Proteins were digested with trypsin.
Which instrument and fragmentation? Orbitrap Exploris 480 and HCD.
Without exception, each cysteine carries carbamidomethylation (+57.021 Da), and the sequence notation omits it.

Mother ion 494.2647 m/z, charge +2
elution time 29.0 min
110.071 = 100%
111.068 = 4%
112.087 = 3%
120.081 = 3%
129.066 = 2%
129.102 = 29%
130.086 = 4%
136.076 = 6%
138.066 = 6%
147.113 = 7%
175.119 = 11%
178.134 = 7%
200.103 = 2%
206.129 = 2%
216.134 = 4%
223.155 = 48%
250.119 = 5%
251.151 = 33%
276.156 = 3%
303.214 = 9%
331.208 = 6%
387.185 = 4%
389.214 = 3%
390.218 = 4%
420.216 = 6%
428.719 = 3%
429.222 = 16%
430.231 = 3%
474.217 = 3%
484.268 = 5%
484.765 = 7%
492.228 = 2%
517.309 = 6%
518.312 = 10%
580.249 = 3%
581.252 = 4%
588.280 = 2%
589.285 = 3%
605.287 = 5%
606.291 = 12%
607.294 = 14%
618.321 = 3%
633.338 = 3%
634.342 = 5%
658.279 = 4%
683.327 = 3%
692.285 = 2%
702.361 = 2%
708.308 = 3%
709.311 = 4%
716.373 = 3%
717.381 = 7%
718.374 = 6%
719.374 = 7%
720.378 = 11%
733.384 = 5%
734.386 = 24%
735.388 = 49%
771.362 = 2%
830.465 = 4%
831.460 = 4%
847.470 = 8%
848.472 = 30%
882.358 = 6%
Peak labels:
y1 147.113
y2 303.214
y5 618.321
y8 2+ 430.231
b2 129.066
b3 200.103
y1-H2O 129.102
y1-NH3 130.086
immonium R-NH3 112.087
Rank 1: GAAAVEDARK (prob. 70%)
Neutral mass: 986.515 Da